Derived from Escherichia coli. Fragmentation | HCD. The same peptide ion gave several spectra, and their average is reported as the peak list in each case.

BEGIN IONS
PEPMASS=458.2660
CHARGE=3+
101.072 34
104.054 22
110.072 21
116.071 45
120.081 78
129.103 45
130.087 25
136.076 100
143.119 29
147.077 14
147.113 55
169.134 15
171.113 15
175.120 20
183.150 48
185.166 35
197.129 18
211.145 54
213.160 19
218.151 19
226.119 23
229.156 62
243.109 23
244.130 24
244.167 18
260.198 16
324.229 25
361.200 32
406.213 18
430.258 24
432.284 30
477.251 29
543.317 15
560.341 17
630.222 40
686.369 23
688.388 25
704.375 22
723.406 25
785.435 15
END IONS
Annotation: 101.072 Imm-Q, 129.103 y1-H2O, 130.087 y1-NH3, 136.076 Imm-Y, 147.113 y1, 183.150 a2, 211.145 b2, 260.198 y2, 324.229 b3, 432.284 y4, 543.317 y5-NH3, 560.341 y5, 723.406 y6
Ranking:
#1 LPLPTQYQTAIK	99%
Modified residues: none | Calculated mass: 1371.7762 Da | Share of listed intensity explained: 40% | Protein: RNA polymerase-associated protein RapA (rapA, P60240) | Location: 438-449